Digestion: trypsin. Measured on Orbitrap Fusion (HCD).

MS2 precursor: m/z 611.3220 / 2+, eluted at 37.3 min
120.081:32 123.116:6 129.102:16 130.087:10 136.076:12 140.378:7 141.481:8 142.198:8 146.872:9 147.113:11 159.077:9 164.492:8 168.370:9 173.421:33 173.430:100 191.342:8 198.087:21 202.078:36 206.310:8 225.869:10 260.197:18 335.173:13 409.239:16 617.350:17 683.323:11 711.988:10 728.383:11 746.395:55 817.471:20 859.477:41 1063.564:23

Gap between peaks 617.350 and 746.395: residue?
The residue matching the gap of 129.045 is glutamate (E), residue mass 129.043.

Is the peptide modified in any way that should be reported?
No, none to report.

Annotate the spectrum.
[(147.113, "y1 +K"), (260.197, "y2 +L"), (617.350, "y5 +VEE"), (746.395, "y6 +E"), (859.477, "y7 +I"), (1063.564, "y9 +GF"), (159.077, "b2 +AS"), (129.102, "y1-18"), (130.087, "y1-17"), (728.383, "y6-18"), (198.087, "b3-18"), (120.081, "immonium F")]

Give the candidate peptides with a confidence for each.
{"ASGFIEVEELK": 0.99}

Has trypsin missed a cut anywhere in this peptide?
None.

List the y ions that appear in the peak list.
y1, y2, y5, y6, y7 and y9.